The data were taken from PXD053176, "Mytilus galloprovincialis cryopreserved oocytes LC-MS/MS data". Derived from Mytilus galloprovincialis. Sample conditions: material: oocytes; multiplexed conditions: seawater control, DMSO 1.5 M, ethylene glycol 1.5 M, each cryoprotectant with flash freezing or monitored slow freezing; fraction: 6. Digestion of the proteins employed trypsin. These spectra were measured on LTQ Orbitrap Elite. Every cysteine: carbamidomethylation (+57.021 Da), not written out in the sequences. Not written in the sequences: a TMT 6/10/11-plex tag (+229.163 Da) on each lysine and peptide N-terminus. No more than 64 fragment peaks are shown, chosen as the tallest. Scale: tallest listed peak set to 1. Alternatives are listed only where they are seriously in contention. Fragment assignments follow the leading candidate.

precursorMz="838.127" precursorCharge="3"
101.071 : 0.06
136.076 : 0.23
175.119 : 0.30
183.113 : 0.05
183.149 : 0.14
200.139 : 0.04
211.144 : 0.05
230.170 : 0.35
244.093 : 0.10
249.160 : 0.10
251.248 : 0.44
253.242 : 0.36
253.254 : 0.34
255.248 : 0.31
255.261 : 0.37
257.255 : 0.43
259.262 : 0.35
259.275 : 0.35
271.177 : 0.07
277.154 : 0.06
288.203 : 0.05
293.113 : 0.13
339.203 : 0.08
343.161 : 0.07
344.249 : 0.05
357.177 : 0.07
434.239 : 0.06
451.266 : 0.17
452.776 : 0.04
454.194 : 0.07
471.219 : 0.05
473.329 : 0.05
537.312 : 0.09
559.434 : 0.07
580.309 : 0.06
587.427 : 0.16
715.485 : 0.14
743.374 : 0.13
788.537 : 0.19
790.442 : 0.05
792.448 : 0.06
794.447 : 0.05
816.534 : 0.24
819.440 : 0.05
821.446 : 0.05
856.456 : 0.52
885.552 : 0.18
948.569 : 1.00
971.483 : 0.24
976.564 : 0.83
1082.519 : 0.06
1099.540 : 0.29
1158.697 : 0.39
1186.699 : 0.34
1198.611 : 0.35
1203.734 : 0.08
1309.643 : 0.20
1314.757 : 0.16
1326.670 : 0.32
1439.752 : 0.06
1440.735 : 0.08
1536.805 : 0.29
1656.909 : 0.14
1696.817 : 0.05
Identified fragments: {"y1 +R": 175.119, "y2 +I": 288.203, "y3 +Y": 451.266, "y4 +E": 580.309, "y5 +Y": 743.374, "y6 +L": 856.456, "y7 +D": 971.483, "y8 +Q": 1099.540, "y9 +V": 1198.611, "y10 +Q": 1326.670, "y11 +I": 1439.752, "y12 +P": 1536.805, "b1 +K": 587.427, "b2 +Q": 715.485, "b3 +T": 816.534, "b4 +C": 976.564, "b5 2+ +P": 537.312, "b6 +I": 1186.699, "b7 +Q": 1314.757, "b10 +VQD": 1656.909, "y2-NH3": 271.177, "y3-NH3": 434.239, "y8-NH3": 1082.519, "y10-NH3": 1309.643, "a1": 559.434, "a3": 788.537, "a4": 948.569, "int. PI-CO": 183.149, "int. PI": 211.144, "int. QD": 244.093, "int. LY-CO": 249.160, "int. LY": 277.154, "int. YE": 293.113, "int. PIQ": 339.203, "int. VQD": 343.161, "int. QDL": 357.177, "int. QVQD": 471.219, "immonium Q": 101.071, "immonium Y": 136.076, "tag ion": 230.170}
Best candidate: KQTCPIQVQDLYEYIR
Match confidence: confident
PTMs: only the fixed ones
Chemical formula: C107[13C]8H184N26[15N]2O32S
Monoisotopic mass: 2511.3561 Da
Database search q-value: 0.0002
Protein: protein-tyrosine-phosphatase (MGAL_10B063525, A0A8B6HSU3)
Measured neutral mass: 2511.359 Da